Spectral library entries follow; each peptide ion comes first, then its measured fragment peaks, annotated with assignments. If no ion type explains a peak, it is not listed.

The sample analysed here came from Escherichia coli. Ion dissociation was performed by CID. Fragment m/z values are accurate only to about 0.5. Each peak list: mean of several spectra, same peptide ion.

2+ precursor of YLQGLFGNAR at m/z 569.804
175.10	11.2 (y1)
246.10	10.1 (y2)
249.00	23.0 (a2)
277.10	16.2 (b2)
360.20	14.3 (y3)
405.00	17.7 (b3)
417.30	87.3 (y4)
418.20	14.5 (y4 13C)
431.70	66.9 (y8^2)
462.10	17.7 (b4)
560.80	21.9 (prec-18^2)
564.20	46.3 (y5)
677.20	18.8 (y6)
678.10	10.7 (y6 13C)
734.30	100.0 (y7)
862.20	42.1 (y8)
Chance of being right: 0.99

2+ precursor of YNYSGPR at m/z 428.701
175.10	2.2 (y1)
250.10	2.5 (a2)
261.00	11.2 (b2-17)
272.20	3.6 (y2)
278.00	45.8 (b2)
329.20	25.9 (y3)
398.30	2.3 (y4-18)
416.20	41.6 (y4)
417.30	6.5 (y4 13C)
419.90	72.6 (prec-18^2)
441.10	9.0 (b3)
442.20	1.3 (b3 13C)
510.20	2.4 (b4-18)
511.10	7.0 (b4-17)
512.20	1.5 (b4-17 13C)
528.10	6.3 (b4)
529.10	1.4 (b4 13C)
579.20	100.0 (y5)
580.30	13.9 (y5 13C)
585.30	3.4 (b5)
676.20	2.1 (y6-17)
693.30	8.2 (y6)
694.30	1.7 (y6 13C)
Chance of being right: 0.99

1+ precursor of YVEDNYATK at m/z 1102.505
482.30	19.9 (y4)
596.20	100.0 (y5)
597.30	20.7 (y5 13C)
621.30	9.7 (b5)
711.40	43.6 (y6)
712.40	16.9 (y6 13C)
766.30	12.6 (b6-18)
784.40	30.3 (b6)
785.30	12.4 (b6 13C)
837.40	11.9 (b7-18)
840.40	53.1 (y7)
841.40	16.0 (y7 13C)
855.40	18.8 (b7)
856.40	9.8 (b7 13C)
956.50	19.7 (b8)
1084.60	92.3 (prec-18)
Chance of being right: 0.99